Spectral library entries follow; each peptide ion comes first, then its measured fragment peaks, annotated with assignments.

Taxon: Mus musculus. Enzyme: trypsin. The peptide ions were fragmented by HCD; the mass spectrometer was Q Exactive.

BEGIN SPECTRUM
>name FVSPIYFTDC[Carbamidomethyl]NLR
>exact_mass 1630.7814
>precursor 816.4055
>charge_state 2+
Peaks
* 1088.49; 100 "y8"
* 925.42; 85 "y7"
* 219.15; 68 "a2"
* 120.08; 58 "immonium F"
* 1385.66; 56 "y11"
* 247.14; 54 "b2"
* 778.35; 47 "y6"
* 1298.62; 40 "y10"
* 183.15; 39 "internal PI-CO"
* 136.08; 38 "immonium Y"
* 211.14; 33 "internal PI"
* 355.07; 32
* 649.82; 32 "y10++"
* 187.14; 32
* 298.18; 25 "internal SPI"
* 185.09; 24 "internal SP"
* 175.12; 24 "y1"
* 334.17; 21 "b3"
* 147.11; 20
* 1061.46; 20
* 562.28; 19 "y4"
* 970.40; 18
* 1201.58; 18 "y9"
* 1342.05; 17
* 990.50; 16
* 157.10; 16 "internal SP-CO"
* 927.43; 16
* 299.06; 16
* 1530.47; 14
* 677.30; 14 "y5"
* 239.09; 14
* 731.42; 14
* 578.78; 14
* 398.21; 13
* 420.67; 12
* 416.22; 12
* 129.10; 12
* 305.49; 12
* 268.17; 11
* 173.13; 11
* 248.19; 10
* 244.17; 10
* 185.16; 9
* 120.09; 8
* 154.59; 8
* 131.50; 8
END SPECTRUM
P(correct): 0.99

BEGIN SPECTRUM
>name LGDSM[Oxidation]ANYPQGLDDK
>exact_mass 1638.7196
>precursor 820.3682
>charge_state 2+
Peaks
* 365.22; 100
* 772.38; 100 "y7"
* 304.16; 61
* 357.18; 46
* 1120.54; 34 "y10"
* 603.32; 34
* 547.28; 34 "y5"
* 935.46; 33 "y8"
* 451.23; 29
* 456.25; 29
* 244.09; 25
* 129.10; 23 "y1-H2O"
* 329.18; 23
* 577.37; 21
* 377.17; 21 "y3"
* 147.11; 21 "y1"
* 175.12; 20
* 218.15; 20
* 428.26; 19
* 1049.50; 18 "y9"
* 262.14; 17 "y2"
* 868.36; 17 "b8"
* 602.23; 16
* 788.37; 15
* 986.51; 14
* 807.55; 14
* 1122.53; 14
* 490.25; 13 "y4"
* 843.50; 13
* 985.51; 13
* 646.35; 12
* 464.29; 12
* 430.20; 12
* 286.14; 11 "b3"
* 788.88; 11
* 674.35; 11
* 659.32; 11
* 649.16; 11
* 626.29; 11
* 670.25; 11
* 652.02; 10
* 329.59; 10
* 639.12; 10
* 705.33; 10
* 458.24; 9
* 130.09; 8 "y1-NH3"
* 240.13; 8
* 213.16; 8
* 349.19; 8
* 265.85; 7
* 197.96; 7
* 188.91; 7
* 171.08; 6
* 126.76; 5
* 123.77; 5
* 122.58; 5
END SPECTRUM
P(correct): 0.99

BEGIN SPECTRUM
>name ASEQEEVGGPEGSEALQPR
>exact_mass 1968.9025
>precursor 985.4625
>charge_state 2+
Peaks
* 1197.59; 100 "y12"
* 272.17; 55 "y2"
* 1140.57; 32 "y11"
* 1083.54; 29 "y10"
* 1296.66; 25 "y13"
* 842.52; 23
* 400.23; 18 "y3"
* 1425.70; 17 "y14"
* 857.46; 14 "y8"
* 1127.58; 14
* 674.26; 14 "b6"
* 387.15; 13 "internal EQE"
* 773.33; 12 "b7"
* 1126.57; 11
* 258.11; 11 "internal EQ"
* 545.22; 10 "b5"
* 584.35; 10 "y5"
* 240.10; 8 "internal EQ-H2O"
* 1554.74; 8 "y15"
* 486.22; 7 "internal QEEV"
* 369.14; 7 "internal EQE-H2O"
* 270.11; 7 "b3-H2O"
* 345.14; 7 "internal SEQ"
* 800.43; 6 "y7"
* 755.32; 6 "b7-H2O"
* 305.15; 5
* 498.18; 5
* 416.18; 5 "b4"
* 175.12; 5 "y1"
* 663.33; 5
* 830.35; 4 "b8"
* 702.30; 4
* 662.33; 4
* 540.23; 4
* 528.20; 4 "b5-NH3"
* 745.33; 4
* 241.08; 4
* 737.33; 3
* 638.26; 3
* 204.09; 3
* 510.41; 3
* 329.15; 3
* 341.15; 3 "internal GGPE"
* 208.40; 3
* 217.57; 2
* 168.07; 2
* 218.19; 2
* 147.08; 2
* 168.57; 2
* 144.19; 2
END SPECTRUM
P(correct): 0.99

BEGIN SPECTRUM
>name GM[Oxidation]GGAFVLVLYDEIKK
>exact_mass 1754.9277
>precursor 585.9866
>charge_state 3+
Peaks
* 124.04; 100
* 136.08; 97 "immonium Y"
* 908.51; 93 "y7"
* 795.42; 82 "y6"
* 743.43; 62
* 1120.66; 55 "y9"
* 1007.57; 53 "y8"
* 372.22; 46
* 188.04; 46
* 185.17; 45
* 129.10; 37 "y1-H2O"
* 398.22; 34 "y6++"
* 685.37; 34 "b8-CH4SO"
* 205.06; 34 "b2"
* 632.36; 33 "y5"
* 213.16; 31
* 572.28; 30 "b7-CH4SO"
* 517.33; 26 "y4"
* 305.16; 24
* 762.43; 23
* 521.22; 23 "internal LYDE"
* 141.07; 22 "b2-CH4SO"
* 251.15; 22
* 333.16; 22 "internal GGAF"
* 557.34; 22
* 147.11; 22 "y1"
* 404.23; 21
* 408.14; 18 "internal YDE"
* 197.13; 18
* 432.22; 18
* 610.37; 18 "y10++"
* 547.31; 17
* 247.14; 17
* 275.21; 17 "y2"
* 219.15; 17
* 686.36; 17
* 1219.73; 16 "y10"
* 776.95; 16
* 545.31; 16
* 434.22; 15
* 265.12; 14
* 793.38; 14
* 784.44; 14
* 473.22; 14 "b6-CH4SO"
* 636.28; 13 "b7"
* 454.76; 13 "y7++"
* 1122.65; 12
* 169.13; 12
* 646.36; 12
* 830.43; 12 "b9-H2O"
* 130.09; 12 "y1-NH3"
* 175.12; 11
* 159.08; 11
* 597.32; 11
* 173.13; 11
* 683.90; 11 "y11++"
* 186.09; 11 "internal GGA"
* 227.18; 11
* 503.29; 11
* 679.39; 11
* 199.18; 11
* 201.12; 11
* 776.46; 10
* 1366.78; 10 "y11"
END SPECTRUM
P(correct): 0.99

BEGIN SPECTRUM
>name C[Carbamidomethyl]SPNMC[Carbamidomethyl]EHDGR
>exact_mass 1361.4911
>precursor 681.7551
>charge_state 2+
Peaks
* 558.22; 100 "y9++"
* 1115.43; 70 "y9"
* 220.08; 66 "a2"
* 535.25; 60
* 129.10; 57
* 175.12; 56 "y1"
* 136.08; 55
* 436.19; 46
* 248.07; 46 "b2"
* 518.23; 42
* 157.06; 38
* 279.13; 38
* 664.32; 32
* 360.23; 31
* 396.70; 31
* 232.14; 30 "y2"
* 773.30; 29 "y6"
* 663.33; 26
* 576.28; 25
* 212.10; 25
* 507.26; 23
* 278.11; 22
* 904.34; 21 "y7"
* 533.76; 21
* 347.17; 21 "y3"
* 1083.56; 20
* 536.26; 17
* 478.23; 17
* 322.14; 17
* 490.23; 16
* 542.28; 16
* 637.33; 15
* 464.23; 15
* 1246.90; 15
* 523.29; 15
* 549.71; 14 "y9-NH3++"
* 1138.31; 13
* 343.20; 13
* 133.04; 13 "a1"
* 130.09; 13
* 1055.76; 12
* 129.07; 12
* 187.03; 11
* 251.55; 11
END SPECTRUM
P(correct): 0.99

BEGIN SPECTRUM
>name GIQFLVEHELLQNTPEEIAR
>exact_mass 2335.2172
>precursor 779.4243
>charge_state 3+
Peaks
* 714.38; 100 "y6"
* 357.69; 33 "y6++"
* 299.17; 29 "b3"
* 1166.63; 28 "b10"
* 929.47; 23 "y8"
* 1057.51; 23 "y9"
* 1053.52; 23 "b9"
* 175.12; 22 "y1"
* 881.44; 20
* 640.34; 20
* 729.93; 20
* 745.45; 19
* 1084.56; 19
* 815.43; 19 "y7"
* 1261.66; 18
* 640.25; 18
* 946.00; 17 "y16++"
* 1196.71; 16
* 905.49; 16
* 175.09; 16
* 183.15; 15
* 229.16; 15
* 171.11; 15 "b2"
* 587.55; 14
* 286.18; 14
* 618.32; 13
* 267.11; 13
* 279.12; 13
* 375.46; 13
* 443.36; 12
* 522.37; 12
* 334.16; 12
* 211.14; 11
* 249.16; 11
* 200.18; 9
* 169.09; 9
END SPECTRUM
P(correct): 0.99